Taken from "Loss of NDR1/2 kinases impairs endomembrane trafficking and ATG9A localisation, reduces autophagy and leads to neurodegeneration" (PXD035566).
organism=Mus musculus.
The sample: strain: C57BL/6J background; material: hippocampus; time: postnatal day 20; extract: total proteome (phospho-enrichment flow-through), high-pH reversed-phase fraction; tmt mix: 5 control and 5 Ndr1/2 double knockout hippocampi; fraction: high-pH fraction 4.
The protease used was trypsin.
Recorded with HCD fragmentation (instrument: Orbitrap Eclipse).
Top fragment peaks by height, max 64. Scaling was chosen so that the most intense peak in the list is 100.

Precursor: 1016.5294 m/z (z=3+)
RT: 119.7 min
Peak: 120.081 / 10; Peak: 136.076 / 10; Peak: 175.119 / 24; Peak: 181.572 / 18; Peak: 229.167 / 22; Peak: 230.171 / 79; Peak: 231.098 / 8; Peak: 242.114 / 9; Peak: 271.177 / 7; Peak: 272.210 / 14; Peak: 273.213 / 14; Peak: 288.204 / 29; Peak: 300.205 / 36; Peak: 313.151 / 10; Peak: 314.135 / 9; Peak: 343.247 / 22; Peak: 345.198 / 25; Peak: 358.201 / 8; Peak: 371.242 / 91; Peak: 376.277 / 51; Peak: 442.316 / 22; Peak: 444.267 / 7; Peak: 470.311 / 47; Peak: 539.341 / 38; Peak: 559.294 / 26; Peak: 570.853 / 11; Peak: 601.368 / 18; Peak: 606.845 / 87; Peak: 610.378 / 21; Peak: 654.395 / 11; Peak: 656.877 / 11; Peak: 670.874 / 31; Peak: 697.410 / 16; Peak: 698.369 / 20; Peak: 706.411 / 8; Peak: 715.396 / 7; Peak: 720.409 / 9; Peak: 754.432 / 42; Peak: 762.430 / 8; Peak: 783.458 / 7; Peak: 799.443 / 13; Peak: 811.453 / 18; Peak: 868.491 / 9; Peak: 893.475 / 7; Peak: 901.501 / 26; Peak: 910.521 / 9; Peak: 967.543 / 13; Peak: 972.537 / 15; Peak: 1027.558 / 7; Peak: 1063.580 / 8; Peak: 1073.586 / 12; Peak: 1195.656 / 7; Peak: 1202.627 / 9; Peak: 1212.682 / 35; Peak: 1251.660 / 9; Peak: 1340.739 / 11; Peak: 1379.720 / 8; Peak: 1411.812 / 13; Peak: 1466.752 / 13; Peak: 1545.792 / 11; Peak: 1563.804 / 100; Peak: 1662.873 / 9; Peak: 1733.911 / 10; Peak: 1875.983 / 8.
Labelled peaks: y1 376.277, y2 539.341, y3 610.378, y4 697.410, y5 754.432, y6 901.501, y7 972.537, y8 1073.586, y9 1202.627, b1 345.198, b2 444.267, b3 559.294, b4 715.396, b4^2 358.201, b9 1212.682, b9^2 606.845, b10 1340.739, b10^2 670.874, b11^2 720.409, b13^2 799.443, b4-NH3 698.369, b5-NH3 811.453, b6-NH3 910.521, b7-NH3 967.543, b9-NH3 1195.656, internal-TE 231.098, immonium F 120.081, immonium Y 136.076, tag ion 230.171
What it could be:
* (+229.16)-DVDRIVGLDQVTGM(+15.99)TETAFGSAYK(+229.16) [99%]
Mods: a TMT 6/10/11-plex tag on the N-terminus, oxidation on M14 and a TMT 6/10/11-plex tag on K24
Formula: C127[13C]8H217N31[15N]2O44S
Calculated mass: 3046.5687 Da
Mass error: -0.8 ppm
Intensity explained: 50%
Bond coverage: 17 of 23
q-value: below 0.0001
Protein match: Myosin-10 (Myh10, Q61879)
Location: 621-644
Neutral mass: 3046.566 Da
Residues whose order the peaks leave open: I5-D9, T12-G13, M14-T15